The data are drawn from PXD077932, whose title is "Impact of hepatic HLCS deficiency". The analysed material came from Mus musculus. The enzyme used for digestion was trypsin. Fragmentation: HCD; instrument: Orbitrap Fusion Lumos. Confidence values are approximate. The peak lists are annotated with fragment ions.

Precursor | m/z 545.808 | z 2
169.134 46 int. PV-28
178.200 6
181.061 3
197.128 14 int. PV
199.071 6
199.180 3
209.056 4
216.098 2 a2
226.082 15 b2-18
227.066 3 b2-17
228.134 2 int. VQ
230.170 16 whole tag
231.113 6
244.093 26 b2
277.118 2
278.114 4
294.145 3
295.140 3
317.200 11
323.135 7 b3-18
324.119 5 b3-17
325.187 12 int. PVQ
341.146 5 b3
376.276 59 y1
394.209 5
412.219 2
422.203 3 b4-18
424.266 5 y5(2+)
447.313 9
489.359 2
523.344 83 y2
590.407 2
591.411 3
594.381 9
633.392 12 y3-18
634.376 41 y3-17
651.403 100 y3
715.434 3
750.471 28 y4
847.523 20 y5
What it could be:
1. ENPVQFK(tmt) (99%)
Molecular formula: C47[13C]4H80N11[15N]O14
Monoisotopic mass: 1089.6021 Da
Matched intensity: 86%
Bonds covered: 5 of 6
Protein: Ezrin (Ezr, P26040)
Protein's organism: Mus musculus
Neutral mass: 1089.601 Da